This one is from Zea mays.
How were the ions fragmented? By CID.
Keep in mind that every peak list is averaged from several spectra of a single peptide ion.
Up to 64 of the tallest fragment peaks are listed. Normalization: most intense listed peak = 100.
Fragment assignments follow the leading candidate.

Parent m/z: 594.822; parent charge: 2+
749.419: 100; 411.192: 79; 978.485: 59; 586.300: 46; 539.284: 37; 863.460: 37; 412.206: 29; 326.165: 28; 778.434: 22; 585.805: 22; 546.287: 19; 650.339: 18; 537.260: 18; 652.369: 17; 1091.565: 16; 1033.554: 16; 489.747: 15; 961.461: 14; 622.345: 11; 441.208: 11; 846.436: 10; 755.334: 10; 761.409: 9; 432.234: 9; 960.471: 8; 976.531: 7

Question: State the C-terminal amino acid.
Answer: Histidine (H)

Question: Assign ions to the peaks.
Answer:
749.419: y7
411.192: y4
978.485: y9
586.300: precursor-NH3^2+
539.284: y5
863.460: y8
326.165: b3
778.434: b7
585.805: precursor-H2O^2+
546.287: y10^2+
650.339: b6
537.260: b5
652.369: y6
1091.565: y10
1033.554: b10
489.747: y9^2+
961.461: y9-NH3
622.345: a6
846.436: y8-NH3
761.409: b7-NH3
432.234: y8^2+
960.471: y9-H2O
976.531: b9

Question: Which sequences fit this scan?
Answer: PLDNPIKPTGH (confidence 99%)

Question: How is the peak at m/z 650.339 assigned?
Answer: m/z 650.339 is labelled b6, which refers to the first 6 residues (PLDNPI), charge 1+.

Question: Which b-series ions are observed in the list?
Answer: b3, b5, b6, b7, b9 and b10.

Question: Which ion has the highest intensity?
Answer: The m/z 749.419 peak is y7, meaning the last 7 residues (PIKPTGH), charge 1+.